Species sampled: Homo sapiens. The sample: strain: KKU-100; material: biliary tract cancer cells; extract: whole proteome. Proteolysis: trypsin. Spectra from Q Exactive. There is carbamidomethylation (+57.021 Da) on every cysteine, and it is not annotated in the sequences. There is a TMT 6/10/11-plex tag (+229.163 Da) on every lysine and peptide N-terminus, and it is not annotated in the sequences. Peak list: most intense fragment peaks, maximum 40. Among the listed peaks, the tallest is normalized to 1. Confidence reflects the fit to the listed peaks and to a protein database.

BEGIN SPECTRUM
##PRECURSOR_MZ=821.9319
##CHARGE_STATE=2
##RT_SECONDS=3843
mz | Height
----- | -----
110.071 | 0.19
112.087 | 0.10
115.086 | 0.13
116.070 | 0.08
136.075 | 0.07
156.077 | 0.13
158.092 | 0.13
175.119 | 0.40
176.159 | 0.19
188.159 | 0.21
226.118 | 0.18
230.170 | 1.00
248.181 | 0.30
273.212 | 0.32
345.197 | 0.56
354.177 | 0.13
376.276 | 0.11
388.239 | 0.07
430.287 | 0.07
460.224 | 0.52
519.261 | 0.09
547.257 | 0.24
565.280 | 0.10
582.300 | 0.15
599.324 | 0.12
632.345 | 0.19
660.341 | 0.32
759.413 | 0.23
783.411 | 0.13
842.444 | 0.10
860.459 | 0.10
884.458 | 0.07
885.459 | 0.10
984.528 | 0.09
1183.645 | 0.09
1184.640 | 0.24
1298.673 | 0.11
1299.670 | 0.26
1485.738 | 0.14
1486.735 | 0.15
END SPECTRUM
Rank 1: N(+0.98)DSLVTPSPQQAR - confident
PTMs: deamidation on N1 | Formula: C66[13C]4H116N19[15N]O25 | Intensity explained: 63% | Backbone bonds with an ion: 8 of 12 | Source protein: Isoform 2 of Mitochondrial fission factor (MFF, Q9GZY8-2) | Position in protein: 144-156 | Residues the ladder does not order: P7-S8, P9-A12
Peak identities: 230.17: intact tag; 345.20: b1+; 460.22: b2+; 175.12: y1+; 660.34: b4+; 547.26: b3+; 759.41: b5+; 632.35: a4+; 226.12: int PQ; 582.30: y5-NH3+; 158.09: y1-NH3+; 783.41: y7+; 354.18: int PQQ; 599.32: y5+; 1298.67: y12+; 112.09: immonium R-NH3; 842.44: b6-H2O+; 860.46: b6+; 1183.65: y11+; 519.26: a3+; 884.46: y8+